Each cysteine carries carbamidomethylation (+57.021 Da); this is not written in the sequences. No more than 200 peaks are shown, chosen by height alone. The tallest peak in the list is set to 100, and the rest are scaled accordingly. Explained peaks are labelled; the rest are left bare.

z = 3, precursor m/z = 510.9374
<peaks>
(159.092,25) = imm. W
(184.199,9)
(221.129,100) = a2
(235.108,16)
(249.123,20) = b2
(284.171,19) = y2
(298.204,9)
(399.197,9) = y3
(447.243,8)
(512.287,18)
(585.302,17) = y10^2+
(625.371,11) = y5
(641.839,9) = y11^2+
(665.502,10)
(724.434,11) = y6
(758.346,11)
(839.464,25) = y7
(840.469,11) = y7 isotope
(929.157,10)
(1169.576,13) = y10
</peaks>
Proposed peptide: TFIGSWDVLLDHK
Confidence in the match: very high
Calculated mass: 1529.7878 Da
Mass error: +1.7 ppm
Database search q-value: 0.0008
Taxon: Ramazzottius varieornatus
Neutral mass: 1529.790 Da
Residues whose order the peaks leave open: T1-F2, G4-W6, H12-K13

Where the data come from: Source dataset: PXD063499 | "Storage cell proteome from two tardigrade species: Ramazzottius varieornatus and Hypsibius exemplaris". The study covers Ramazzottius varieornatus and Hypsibius exemplaris. The peptides come from proteins digested with trypsin. The peptide ions were fragmented by HCD; the mass spectrometer was Orbitrap Exploris 480.